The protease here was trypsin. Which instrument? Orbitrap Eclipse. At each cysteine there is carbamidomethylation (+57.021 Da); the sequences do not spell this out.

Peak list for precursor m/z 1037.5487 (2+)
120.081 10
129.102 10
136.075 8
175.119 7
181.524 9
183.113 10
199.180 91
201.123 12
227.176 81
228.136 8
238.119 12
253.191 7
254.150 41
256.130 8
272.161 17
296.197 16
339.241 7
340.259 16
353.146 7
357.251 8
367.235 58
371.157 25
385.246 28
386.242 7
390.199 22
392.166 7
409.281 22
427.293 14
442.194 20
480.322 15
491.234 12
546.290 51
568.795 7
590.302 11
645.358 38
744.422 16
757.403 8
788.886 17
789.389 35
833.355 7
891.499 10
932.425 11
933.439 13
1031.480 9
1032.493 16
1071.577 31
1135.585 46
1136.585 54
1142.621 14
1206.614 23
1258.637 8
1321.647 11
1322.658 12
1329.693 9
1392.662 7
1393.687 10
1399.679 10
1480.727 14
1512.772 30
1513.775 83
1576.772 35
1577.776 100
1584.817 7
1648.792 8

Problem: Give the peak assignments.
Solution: immonium F (120.081); y1-H2O (129.102); a2 (199.180); b2 (227.176); internal-SAP-H2O (238.119); internal-ISA-H2O (254.150); internal-SAP (256.130); internal-ISA (272.161); b3 (340.259); internal-PSAD (371.157); internal-IISA (385.246); y3 (390.199); internal-PM[Oxidation]F (392.166); b4-H2O (409.281); b4 (427.293); internal-PSADA (442.194); b5-H2O (480.322); internal-PM[Oxidation]FV (491.234); y5 (546.290); internal-PM[Oxidation]FVV (590.302); y6 (645.358); y7 (744.422); y15 2+ (788.886); y8 (891.499); y10-CH4SO (1071.577); y10 (1135.585); y10 isotope (1136.585); y11-CH4SO (1142.621); y11 (1206.614); y12 (1321.647); y12 isotope (1322.658); y15-CH4SO (1512.772); y15 (1576.772)

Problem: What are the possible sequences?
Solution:
1) IIISAPSADAPM[Oxidation]FVVGVNEK, probability 99%

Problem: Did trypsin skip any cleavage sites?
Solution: Missed sites: 0.

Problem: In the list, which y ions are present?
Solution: y3, y5, y6, y7, y8, y10, y11, y12 and y15.

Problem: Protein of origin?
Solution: Glyceraldehyde-3-phosphate dehydrogenase (KIW84_010293, A0A9D5BDK3, Pisum sativum), residues 200 to 219.